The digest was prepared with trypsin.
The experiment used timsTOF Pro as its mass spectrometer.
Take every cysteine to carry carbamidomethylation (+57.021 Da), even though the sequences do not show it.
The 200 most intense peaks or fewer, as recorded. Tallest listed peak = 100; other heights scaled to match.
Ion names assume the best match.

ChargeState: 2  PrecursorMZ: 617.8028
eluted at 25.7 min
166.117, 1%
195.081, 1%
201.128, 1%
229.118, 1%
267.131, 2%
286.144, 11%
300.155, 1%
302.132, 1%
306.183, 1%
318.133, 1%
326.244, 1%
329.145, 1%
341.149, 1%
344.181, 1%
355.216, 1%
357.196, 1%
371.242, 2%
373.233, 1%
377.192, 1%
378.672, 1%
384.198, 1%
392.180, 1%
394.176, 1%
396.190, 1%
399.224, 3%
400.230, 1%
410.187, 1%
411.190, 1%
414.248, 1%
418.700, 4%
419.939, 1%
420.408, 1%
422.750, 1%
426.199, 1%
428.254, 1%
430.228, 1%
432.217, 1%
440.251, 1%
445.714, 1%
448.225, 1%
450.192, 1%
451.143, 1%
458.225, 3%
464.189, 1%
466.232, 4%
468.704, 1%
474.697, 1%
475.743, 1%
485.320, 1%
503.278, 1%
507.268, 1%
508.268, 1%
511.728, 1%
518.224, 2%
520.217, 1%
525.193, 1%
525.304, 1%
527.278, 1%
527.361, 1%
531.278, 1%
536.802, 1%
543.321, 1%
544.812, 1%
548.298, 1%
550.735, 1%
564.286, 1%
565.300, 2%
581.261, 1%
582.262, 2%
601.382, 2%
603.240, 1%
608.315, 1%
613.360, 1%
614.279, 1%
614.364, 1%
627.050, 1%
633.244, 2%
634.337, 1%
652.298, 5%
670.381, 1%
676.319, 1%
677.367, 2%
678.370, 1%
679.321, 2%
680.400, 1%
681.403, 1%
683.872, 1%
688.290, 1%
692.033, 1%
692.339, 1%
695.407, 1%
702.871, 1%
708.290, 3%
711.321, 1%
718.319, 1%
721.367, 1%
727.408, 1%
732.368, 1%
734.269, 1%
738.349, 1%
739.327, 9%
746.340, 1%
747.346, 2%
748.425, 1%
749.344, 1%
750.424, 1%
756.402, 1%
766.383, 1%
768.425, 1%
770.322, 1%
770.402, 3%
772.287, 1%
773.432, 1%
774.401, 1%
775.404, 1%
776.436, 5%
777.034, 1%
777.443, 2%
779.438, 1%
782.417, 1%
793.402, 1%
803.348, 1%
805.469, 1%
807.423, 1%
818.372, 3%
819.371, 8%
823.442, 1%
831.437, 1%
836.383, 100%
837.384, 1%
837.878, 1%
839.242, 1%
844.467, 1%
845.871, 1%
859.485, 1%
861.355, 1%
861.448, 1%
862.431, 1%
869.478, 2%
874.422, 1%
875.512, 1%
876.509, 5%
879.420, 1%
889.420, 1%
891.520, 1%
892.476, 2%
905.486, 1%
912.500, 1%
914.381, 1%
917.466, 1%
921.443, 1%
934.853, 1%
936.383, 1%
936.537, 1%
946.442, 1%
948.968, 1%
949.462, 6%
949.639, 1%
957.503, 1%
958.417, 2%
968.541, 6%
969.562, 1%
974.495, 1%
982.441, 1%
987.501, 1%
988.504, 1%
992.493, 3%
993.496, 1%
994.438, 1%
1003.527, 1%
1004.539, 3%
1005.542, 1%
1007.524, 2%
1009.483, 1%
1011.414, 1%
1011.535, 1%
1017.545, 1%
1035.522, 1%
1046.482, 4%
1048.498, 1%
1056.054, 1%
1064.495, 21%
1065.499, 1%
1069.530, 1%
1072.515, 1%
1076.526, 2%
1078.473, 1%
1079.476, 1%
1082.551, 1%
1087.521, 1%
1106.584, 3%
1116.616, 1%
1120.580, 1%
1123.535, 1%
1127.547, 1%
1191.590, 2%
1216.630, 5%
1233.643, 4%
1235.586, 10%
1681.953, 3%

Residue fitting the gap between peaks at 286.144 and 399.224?
They sit 113.080 apart, and that matches leucine or isoleucine (L/I) (residue mass 113.084).

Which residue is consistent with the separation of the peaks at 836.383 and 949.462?
Subtraction gives 113.079, which matches the residue mass of leucine or isoleucine (L/I) (113.084).

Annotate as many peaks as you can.
466.232 is y4; 581.261 is y5 +D; 652.298 is y6 +A; 739.327 is y7 +S; 836.383 is y8 +P; 418.700 is y8++; 949.462 is y9 +L; 1064.495 is y10 +D; 286.144 is b3 +AVD; 399.224 is b4 +L; 302.132 is y3-NH3; 448.225 is y4-H2O; 318.133 is y6-NH3++; 818.372 is y8-H2O; 819.371 is y8-NH3; 410.187 is y8-NH3++; 1046.482 is y10-H2O; 565.300 is b6-H2O; 229.118 is int DL; 518.224 is int PSADF; 400.230 is b4 M+1; 837.384 is y8 M+1; 1065.499 is y10 M+1

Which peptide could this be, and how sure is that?
1. AVDLPSADFN(deam)GK - 95%

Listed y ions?
y4, y5, y6, y7, y8, y9 and y10.

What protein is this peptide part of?
Multiple C2 and transmembrane domain-containing protein 1 (AM587_10016040, W2M7H2), residues 11 to 22.